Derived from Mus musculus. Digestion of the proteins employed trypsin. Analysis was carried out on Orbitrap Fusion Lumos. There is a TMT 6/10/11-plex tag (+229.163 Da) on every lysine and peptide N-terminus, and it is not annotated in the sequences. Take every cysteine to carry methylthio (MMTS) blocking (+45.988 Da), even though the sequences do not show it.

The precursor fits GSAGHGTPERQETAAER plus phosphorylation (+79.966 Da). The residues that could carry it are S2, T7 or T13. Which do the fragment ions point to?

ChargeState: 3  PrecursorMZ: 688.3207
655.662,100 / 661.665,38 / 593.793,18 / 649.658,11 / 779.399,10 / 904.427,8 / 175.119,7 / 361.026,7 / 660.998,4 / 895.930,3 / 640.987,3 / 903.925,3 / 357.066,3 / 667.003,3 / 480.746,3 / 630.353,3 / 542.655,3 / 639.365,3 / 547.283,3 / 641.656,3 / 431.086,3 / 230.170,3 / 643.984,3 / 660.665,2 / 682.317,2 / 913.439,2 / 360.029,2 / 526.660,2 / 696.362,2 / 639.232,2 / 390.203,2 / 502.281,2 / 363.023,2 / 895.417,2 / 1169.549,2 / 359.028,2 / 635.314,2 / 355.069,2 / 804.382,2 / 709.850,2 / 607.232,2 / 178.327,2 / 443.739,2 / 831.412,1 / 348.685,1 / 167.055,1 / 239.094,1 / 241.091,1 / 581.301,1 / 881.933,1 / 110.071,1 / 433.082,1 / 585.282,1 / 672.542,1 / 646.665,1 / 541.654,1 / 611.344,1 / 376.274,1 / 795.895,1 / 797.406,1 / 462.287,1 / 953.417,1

The site turns out to be T7: GSAGHGT(ph)PERQETAAER. The site that agrees with b6++ at 348.685, b4+ at 502.281 and b6+ at 696.362 is T7 and not S2. Putting the modification on T7 matches y8++ at 480.746, y5+ at 547.283 and y10++ at 593.793; putting it on T13 does not.

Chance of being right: 99%
Peak assignments:
175.119: y1+
547.283: y5+
804.382: y7+
480.746: y8++
593.793: y10++
502.281: b4+
696.362: b6+
348.685: b6++
1169.549: y10-NH3+
585.282: y10-NH3++
635.314: y11-H3PO4++
779.399: b7-H3PO4+
390.203: b7-H3PO4++
581.301: b10-H3PO4++
709.850: b12-H3PO4++
795.895: b14-H3PO4++
831.412: b15-H3PO4++
895.930: b16-H3PO4++
655.662: prec-H3PO4+++
682.317: prec-H2O+++
110.071: immonium H
230.170: whole tag